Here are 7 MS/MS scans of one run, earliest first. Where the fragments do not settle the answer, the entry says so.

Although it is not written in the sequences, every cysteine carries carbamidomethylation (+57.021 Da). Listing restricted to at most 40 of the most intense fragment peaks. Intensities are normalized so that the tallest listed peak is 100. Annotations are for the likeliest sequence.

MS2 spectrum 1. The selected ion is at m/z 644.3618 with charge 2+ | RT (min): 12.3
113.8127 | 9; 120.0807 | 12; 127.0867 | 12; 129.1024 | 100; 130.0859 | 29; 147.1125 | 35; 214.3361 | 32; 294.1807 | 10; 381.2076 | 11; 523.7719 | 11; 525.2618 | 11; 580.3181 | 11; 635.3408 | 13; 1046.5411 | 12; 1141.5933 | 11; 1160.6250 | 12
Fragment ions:
mz,ion
147.1125,y1 +K
294.1807,y2 +F
381.2076,y3 +S
525.2618,y5 +SG
1046.5411,y9
523.7719,y9^2
580.3181,y10^2 +I
1141.5933,b10
129.1024,y1-H2O
130.0859,y1-NH3
120.0807,Imm-F
Leading candidate: KIHRVESGSFK
Probability correct: 98%
Close rivals: none in contention
Formula: C57H94N18O16 | Bonds covered: 6 of 10 | Protein's organism: Dreissena polymorpha | Stretches of unproven order: H3-E6, S7-G8

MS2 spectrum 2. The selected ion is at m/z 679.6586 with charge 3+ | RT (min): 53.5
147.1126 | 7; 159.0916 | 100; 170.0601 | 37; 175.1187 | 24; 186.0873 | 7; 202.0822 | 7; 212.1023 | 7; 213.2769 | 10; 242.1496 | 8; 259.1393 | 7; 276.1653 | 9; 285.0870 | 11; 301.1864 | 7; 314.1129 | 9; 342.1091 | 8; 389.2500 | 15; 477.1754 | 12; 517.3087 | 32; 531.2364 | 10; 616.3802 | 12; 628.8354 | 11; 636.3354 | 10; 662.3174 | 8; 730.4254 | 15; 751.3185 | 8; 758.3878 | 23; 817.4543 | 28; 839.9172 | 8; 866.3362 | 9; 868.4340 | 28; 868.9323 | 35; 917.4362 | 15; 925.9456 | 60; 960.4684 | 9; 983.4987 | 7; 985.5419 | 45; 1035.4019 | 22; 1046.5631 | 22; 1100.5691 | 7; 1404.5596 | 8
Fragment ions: no ion series assigned
Leading candidate: no reliable match

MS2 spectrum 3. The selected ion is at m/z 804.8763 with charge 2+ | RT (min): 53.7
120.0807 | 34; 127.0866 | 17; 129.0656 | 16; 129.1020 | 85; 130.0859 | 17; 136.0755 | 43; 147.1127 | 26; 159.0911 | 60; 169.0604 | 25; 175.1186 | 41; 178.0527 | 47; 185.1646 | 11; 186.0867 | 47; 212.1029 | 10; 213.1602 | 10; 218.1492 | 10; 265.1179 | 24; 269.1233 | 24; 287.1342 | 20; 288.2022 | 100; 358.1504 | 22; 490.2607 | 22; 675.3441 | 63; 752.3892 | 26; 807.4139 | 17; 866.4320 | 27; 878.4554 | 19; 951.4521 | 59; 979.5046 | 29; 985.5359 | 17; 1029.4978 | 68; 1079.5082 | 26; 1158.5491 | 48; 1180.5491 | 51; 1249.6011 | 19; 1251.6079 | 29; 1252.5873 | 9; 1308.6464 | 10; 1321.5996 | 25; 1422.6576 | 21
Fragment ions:
mz,ion
175.1186,y1 +R
675.3441,y6
951.4521,y8 +FE
1079.5082,y9 +Q
1180.5491,y10 +T
358.1504,b3 +GNW
120.0807,Imm-F
159.0911,Imm-W
Leading candidate: GNWATQFEPNSTTR
Probability correct: 90%
Close rivals: none in contention
Formula: C69H101N21O24 | Bonds covered: 6 of 13 | Protein's organism: Dreissena polymorpha | Stretches of unproven order: G1-W3, F7-E8, P9-T13

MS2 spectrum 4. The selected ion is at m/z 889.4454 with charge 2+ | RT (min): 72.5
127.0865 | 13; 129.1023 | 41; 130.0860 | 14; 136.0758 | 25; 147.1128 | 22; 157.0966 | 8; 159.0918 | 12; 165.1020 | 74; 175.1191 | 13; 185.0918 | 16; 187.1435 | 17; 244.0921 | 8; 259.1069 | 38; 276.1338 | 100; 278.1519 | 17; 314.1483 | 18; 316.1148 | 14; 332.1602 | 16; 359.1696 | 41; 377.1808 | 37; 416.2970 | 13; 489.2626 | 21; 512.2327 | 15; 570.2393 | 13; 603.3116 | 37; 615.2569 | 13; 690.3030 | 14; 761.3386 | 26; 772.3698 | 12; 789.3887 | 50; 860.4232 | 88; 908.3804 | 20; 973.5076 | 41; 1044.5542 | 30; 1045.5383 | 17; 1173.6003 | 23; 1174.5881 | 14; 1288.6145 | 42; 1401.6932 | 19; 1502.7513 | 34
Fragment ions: no ion series assigned
Leading candidate: no peptide assigned

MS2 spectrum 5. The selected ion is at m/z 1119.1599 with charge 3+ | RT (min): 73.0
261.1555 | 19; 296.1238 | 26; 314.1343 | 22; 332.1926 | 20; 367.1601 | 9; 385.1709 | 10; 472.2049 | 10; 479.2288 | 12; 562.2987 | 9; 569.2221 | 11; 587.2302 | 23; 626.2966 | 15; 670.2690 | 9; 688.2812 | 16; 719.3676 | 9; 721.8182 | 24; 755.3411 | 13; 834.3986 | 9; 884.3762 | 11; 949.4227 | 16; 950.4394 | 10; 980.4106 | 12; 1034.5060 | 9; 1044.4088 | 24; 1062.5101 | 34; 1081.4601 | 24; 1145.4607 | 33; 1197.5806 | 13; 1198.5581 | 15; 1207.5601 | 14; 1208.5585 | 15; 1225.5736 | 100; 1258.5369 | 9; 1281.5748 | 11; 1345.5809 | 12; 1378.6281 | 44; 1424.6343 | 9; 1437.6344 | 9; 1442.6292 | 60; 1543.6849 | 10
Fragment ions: no ion series assigned
Leading candidate: no reliable match
A peptide near this m/z would explain some peaks: KSDLFQDDLYPDTASDTPSLTCEEFM[Oxidation]AGGK (3+), giving y3 261.1555, y4 332.1926, y5 479.2288, y6 626.2966, b6 719.3676, y7 755.3411, b7 834.3986, y8 884.3762, b8 949.4227, y9 1044.4088, b9 1062.5101, y10 1145.4607, b10 1225.5736, y11 1258.5369, y12 1345.5809, y13 1442.6292, y14 1543.6849

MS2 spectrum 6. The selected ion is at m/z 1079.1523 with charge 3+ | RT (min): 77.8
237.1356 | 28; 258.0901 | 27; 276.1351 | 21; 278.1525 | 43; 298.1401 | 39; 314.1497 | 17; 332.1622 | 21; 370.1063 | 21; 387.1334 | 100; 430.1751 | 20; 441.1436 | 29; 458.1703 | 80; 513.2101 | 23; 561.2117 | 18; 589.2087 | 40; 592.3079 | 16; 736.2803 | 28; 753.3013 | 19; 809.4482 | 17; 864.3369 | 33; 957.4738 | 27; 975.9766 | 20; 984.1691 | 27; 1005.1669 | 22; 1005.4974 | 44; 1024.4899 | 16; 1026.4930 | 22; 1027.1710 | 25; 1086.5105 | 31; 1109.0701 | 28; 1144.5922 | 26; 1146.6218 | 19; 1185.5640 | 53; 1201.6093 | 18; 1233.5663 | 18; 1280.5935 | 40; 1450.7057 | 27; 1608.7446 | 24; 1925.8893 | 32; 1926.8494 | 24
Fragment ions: no ion series assigned
Leading candidate: unassigned

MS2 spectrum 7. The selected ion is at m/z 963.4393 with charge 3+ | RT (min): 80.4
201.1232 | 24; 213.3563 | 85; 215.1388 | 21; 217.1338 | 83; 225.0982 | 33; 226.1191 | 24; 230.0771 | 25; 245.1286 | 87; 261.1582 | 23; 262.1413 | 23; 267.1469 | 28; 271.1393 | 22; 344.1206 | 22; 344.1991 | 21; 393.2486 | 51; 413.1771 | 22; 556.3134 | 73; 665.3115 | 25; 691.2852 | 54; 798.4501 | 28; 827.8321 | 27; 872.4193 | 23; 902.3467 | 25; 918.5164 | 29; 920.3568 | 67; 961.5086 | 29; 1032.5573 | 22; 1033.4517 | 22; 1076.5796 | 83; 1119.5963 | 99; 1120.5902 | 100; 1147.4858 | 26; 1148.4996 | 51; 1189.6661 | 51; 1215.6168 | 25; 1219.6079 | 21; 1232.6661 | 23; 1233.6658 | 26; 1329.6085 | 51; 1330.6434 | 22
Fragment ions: no ion series assigned
Leading candidate: no confident match

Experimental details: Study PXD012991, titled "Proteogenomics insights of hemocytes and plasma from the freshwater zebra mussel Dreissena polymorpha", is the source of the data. Biological source: Dreissena polymorpha. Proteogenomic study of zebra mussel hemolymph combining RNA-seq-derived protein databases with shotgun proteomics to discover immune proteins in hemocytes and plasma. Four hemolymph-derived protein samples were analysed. The digest was prepared with trypsin. Acquisition instrument: Q Exactive.